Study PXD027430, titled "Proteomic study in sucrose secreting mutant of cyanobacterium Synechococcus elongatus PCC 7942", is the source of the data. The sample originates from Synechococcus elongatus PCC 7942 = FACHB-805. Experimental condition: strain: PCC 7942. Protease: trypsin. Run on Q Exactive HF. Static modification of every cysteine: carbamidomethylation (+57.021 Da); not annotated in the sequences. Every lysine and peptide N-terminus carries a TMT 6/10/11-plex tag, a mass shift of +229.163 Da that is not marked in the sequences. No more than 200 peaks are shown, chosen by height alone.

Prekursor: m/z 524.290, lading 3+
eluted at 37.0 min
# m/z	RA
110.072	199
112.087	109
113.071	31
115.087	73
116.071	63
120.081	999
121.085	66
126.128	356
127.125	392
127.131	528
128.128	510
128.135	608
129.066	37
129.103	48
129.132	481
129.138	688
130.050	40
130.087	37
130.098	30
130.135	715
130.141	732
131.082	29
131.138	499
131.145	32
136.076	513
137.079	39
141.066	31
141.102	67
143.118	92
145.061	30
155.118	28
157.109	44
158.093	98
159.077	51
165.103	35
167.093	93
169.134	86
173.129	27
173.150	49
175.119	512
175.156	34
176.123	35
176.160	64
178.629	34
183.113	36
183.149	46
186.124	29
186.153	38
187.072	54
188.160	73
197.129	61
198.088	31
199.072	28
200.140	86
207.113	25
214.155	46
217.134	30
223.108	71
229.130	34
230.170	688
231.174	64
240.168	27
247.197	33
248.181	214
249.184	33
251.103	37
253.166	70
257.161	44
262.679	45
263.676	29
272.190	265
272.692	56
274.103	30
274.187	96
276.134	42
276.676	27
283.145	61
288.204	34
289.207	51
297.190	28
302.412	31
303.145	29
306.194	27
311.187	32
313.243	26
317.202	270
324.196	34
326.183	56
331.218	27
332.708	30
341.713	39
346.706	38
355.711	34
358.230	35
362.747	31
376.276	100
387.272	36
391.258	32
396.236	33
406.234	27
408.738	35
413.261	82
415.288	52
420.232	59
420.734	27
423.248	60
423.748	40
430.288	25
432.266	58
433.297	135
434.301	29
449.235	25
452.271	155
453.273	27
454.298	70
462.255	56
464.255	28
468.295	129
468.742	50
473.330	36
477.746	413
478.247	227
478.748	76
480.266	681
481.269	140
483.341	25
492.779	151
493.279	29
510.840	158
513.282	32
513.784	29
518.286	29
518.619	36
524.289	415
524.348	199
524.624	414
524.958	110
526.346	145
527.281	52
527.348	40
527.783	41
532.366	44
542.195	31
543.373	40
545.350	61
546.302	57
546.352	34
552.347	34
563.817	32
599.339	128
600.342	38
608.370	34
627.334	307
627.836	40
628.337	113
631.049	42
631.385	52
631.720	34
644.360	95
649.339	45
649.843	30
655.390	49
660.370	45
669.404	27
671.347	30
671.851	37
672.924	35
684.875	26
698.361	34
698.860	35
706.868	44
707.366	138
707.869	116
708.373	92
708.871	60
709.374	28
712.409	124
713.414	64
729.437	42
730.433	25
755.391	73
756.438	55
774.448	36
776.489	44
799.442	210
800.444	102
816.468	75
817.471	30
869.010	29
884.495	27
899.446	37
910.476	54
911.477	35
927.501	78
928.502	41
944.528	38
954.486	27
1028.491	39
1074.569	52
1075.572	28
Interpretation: SYFQSGELRVR - 99%
Formula: C67[13C]4H112N19[15N]O20
Monoisotopic mass: 1569.8466 Da
Share of listed intensity explained: 67%
Backbone bonds with an ion: 10 of 10
Protein: Allophycocyanin beta chain (apcB, P06113)
Protein's organism: Synechococcus sp.
Fragment assignments:
imm F	120.081
reporter	130.141
reporter	130.135
reporter	129.138
tag ion	230.170
b2	480.266
reporter	128.135
reporter	127.131
imm Y	136.076
y1	175.119
reporter	128.128
reporter	131.138
reporter	129.132
prec³⁺	524.289
prec³⁺ iso1	524.624
reporter	127.125
reporter	126.128
b3	627.334
b1	317.202
y4²⁺	272.190
y7-NH3	799.442
a2	452.271
y4-NH3	526.346
b2 iso1	481.269
a3	599.339
y6-NH3	712.409
b3 iso1	628.337
prec³⁺ iso2	524.958
imm R-NH3	112.087
y7-NH3 iso1	800.444
y1-NH3	158.093
y2	274.187
y3-NH3	413.261
y8-NH3	927.501
y7	816.468
b4	755.391
imm F iso1	121.085
y6-NH3 iso1	713.414
tag ion iso1	231.174
y9²⁺	546.302
b2-H2O	462.255
y4²⁺ iso1	272.692
internal GE	187.072
y9-NH3	1074.569
a1	289.207
internal GE-CO	159.077
y5-NH3	655.390
b9²⁺	649.339
y1-H2O	157.109
y2-NH3	257.161
y6	729.437
internal FQ	276.134
y8-NH3 iso1	928.502
y4	543.373
y4-NH3 iso1	527.348
b7	1028.491
imm Y iso1	137.079
a3 iso1	600.342
y8	944.528
b6	899.446
prec-NH3³⁺	518.619
y1 iso1	176.123
y7²⁺	408.738
reporter	131.145
internal SG	145.061
y7 iso1	817.471
internal SGE	274.103
b9²⁺ iso1	649.843
y4-NH3²⁺	263.676
prec-H2O³⁺	518.286
y8-NH3²⁺	464.255
y9-NH3 iso1	1075.572
a2 iso1	453.273
y3	430.288
y6 iso1	730.433